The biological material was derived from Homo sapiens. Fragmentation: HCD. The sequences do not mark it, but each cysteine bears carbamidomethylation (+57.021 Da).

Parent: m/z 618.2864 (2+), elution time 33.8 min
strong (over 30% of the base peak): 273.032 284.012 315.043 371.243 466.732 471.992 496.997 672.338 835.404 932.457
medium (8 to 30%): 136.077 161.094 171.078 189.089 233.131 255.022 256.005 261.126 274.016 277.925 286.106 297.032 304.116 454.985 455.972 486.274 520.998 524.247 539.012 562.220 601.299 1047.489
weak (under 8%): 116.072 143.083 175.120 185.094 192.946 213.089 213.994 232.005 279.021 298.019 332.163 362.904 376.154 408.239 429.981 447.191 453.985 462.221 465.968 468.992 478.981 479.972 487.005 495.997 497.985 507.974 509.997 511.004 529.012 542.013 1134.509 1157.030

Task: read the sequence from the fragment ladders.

The neutral mass is 1234.558 Da for the 2+ precursor at m/z 618.2864.

The y series goes from the C-terminus, and its starting value is water plus a proton (19.018):
y1 175.120: +156.102 = R
y3 371.243: +196.123 = perhaps P + V (order unknown)
y4 486.274: +115.031 = D
y5 601.299: +115.025 = D
y6 672.338: +71.039 = A
y7 835.404: +163.066 = Y
y8 932.457: +97.053 = P
y9 1047.489: +115.032 = D
y10 1134.509: +87.020 = S
MH+ - last y ion: 101.06 = T

b series | from N-terminus | start H+ (1.007):
b2 189.089: +188.082 = perhaps G + M, or S + T (order unknown)
b3 304.116: +115.027 = D

Combined: TSDPYADD(196.123 Da)R. These steps give only the mass of each gap.

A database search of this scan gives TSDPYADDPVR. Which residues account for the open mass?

The gap of 196.123 is PV, calculated 196.121.
Calculated mass 1234.547 Da; observed 1234.558 Da.

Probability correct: 0.99
Fragment matches:
imm. Y	136.077
a2	161.094
b2-18	171.078
y1	175.120
internal DP-28	185.094
b2	189.089
internal DP	213.089
internal PY-28	233.131
internal PY	261.126
b3-18	286.106
b3	304.116
internal PYA	332.163
y3	371.243
internal DPY	376.154
internal DPYA	447.191
y8^2+	466.732
y4	486.274
y9^2+	524.247
internal PYADD	562.220
y5	601.299
y6	672.338
y7	835.404
y8	932.457
y9	1047.489
y10	1134.509